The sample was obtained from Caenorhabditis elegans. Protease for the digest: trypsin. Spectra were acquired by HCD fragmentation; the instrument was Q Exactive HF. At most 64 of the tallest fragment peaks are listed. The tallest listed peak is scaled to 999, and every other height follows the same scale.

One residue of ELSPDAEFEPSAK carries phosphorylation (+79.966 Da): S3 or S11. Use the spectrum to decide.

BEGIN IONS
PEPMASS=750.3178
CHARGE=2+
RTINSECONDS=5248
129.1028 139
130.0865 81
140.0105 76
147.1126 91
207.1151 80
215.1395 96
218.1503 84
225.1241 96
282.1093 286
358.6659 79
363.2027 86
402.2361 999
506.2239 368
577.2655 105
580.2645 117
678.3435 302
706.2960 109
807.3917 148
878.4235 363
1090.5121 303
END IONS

The assignment to S3 agrees with y4 at 402.2361, y8 at 878.4235 and y10 at 1090.5121, while the assignment to S11 does not. The modification resides on S3; written in full, ELS(+79.97)PDAEFEPSAK.

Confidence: 0.99
What each peak is: y1-H2O 129.1028, y1-NH3 130.0865, y1 147.1126, a2 215.1395, y2 218.1503, b2-H2O 225.1241, y4 402.2361, y11-H3PO4²⁺ 580.2645, y6 678.3435, y7 807.3917, y8 878.4235, y10 1090.5121